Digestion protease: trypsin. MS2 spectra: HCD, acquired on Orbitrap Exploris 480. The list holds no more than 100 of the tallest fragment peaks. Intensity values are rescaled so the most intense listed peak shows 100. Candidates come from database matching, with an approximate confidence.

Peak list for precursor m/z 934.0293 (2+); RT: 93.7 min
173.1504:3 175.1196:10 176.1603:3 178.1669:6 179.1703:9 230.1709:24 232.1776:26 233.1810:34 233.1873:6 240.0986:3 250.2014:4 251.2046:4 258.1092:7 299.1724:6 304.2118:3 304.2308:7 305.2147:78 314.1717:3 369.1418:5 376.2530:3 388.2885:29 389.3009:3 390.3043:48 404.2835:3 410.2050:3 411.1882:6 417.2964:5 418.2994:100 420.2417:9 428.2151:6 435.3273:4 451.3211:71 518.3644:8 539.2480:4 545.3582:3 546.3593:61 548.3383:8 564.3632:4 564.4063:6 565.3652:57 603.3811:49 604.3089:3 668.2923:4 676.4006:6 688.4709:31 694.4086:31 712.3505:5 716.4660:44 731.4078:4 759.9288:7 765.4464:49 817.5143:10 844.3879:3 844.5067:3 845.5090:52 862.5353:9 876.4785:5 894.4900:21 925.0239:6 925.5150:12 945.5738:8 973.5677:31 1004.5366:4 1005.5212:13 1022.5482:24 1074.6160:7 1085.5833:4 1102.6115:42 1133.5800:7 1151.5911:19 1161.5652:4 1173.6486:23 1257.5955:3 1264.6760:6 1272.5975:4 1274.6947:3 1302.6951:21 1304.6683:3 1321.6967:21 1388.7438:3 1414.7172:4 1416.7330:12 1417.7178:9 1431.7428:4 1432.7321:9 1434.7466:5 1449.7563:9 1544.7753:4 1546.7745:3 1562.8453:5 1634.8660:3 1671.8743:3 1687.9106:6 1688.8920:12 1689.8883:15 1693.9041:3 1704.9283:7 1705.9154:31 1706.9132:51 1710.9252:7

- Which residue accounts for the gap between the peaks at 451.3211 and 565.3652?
  Difference 114.0441, in line with asparagine (N) (residue mass 114.0429).

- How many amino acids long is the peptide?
  A total of 11 residues.

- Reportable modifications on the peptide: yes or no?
  Affirmative: a TMTpro tag on the N-terminus and a TMTpro tag on K11.

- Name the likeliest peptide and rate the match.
  (+304.21)-LQGLEQEAENK(+304.21) (0.99)

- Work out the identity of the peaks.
  internal-EQ-H2O (240.0986); internal-EQ (258.1092); internal-QGL (299.1724); cleaved tag (305.2147); a1+ (390.3043); b1+ (418.2994); internal-QGLE (428.2151); y1+ (451.3211); a2+ (518.3644); b2+ (546.3593); y2-NH3+ (548.3383); y2+ (565.3652); b3+ (603.3811); y3-H2O+ (676.4006); a4+ (688.4709); y3+ (694.4086); b4+ (716.4660); y4+ (765.4464); a5+ (817.5143); b5+ (845.5090); y5-H2O+ (876.4785); y5+ (894.4900); precursor-H2O++ (925.0239); precursor-NH3++ (925.5150); a6+ (945.5738); b6+ (973.5677); y6-H2O+ (1004.5366); y6-NH3+ (1005.5212); y6+ (1022.5482); a7+ (1074.6160); b7-NH3+ (1085.5833); b7+ (1102.6115); y7-H2O+ (1133.5800); y7+ (1151.5911); b8+ (1173.6486); y8+ (1264.6760); a9+ (1274.6947); b9+ (1302.6951); y9-NH3+ (1304.6683); y9+ (1321.6967); a10+ (1388.7438); b10+ (1416.7330); y10-H2O+ (1431.7428); y10-NH3+ (1432.7321); y10+ (1449.7563)

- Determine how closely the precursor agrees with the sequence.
  theoretical_mz=934.0245; error=+5.2 ppm.